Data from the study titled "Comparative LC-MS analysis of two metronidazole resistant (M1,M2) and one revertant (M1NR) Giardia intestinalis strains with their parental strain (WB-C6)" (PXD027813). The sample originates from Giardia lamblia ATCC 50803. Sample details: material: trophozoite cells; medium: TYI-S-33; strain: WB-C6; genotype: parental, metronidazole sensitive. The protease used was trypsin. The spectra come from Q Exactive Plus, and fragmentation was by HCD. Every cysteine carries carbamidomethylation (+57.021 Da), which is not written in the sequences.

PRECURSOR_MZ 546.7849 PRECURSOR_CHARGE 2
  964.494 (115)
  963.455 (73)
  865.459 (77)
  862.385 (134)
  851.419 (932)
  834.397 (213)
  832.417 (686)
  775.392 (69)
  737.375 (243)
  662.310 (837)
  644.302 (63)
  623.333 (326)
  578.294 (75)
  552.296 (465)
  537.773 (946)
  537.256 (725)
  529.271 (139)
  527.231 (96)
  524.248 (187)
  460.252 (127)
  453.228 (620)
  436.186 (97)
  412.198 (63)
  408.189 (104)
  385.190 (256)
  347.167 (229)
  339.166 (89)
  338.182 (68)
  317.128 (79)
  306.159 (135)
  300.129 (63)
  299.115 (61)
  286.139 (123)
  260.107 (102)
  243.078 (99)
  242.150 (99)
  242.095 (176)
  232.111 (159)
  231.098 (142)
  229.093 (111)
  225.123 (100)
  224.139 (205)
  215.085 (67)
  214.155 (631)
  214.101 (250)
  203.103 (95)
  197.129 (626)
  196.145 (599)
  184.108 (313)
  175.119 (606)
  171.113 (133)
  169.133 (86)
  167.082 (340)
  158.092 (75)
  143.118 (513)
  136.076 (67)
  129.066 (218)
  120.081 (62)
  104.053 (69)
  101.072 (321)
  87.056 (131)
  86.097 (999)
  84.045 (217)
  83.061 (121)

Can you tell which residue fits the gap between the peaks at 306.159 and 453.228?
A residue mass of 147.068, that of phenylalanine (F), matches the observed gap of 147.069.

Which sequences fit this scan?
QINNAVFMR
Estimated confidence: 0.99

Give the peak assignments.
86.10  L/I immonium
537.77  precursor-H2O(2+)
851.42  y7
214.16  a2
453.23  y3
175.12  y1
143.12  internal-AV-CO
552.30  y4
623.33  y5
101.07  a1
737.38  y6
84.05  Q-NH3 immonium
834.40  y7-NH3
224.14  b2-H2O
524.25  b5-NH3
306.16  y2
171.11  internal-AV
87.06  N immonium
229.09  internal-NN
225.12  b2-NH3
242.15  b2
339.17  b3-NH3
158.09  y1-NH3
104.05  M immonium
338.18  b3-H2O
300.13  internal-NNA
120.08  F immonium
Another precursor seems to contribute: QMGIDSLGDR, charge 2, m/z 546.26; its peaks: b2 260.11, b3 317.13, y3 347.17, y4 460.25, y6 662.31, y7 775.39, y8 832.42, y9 963.46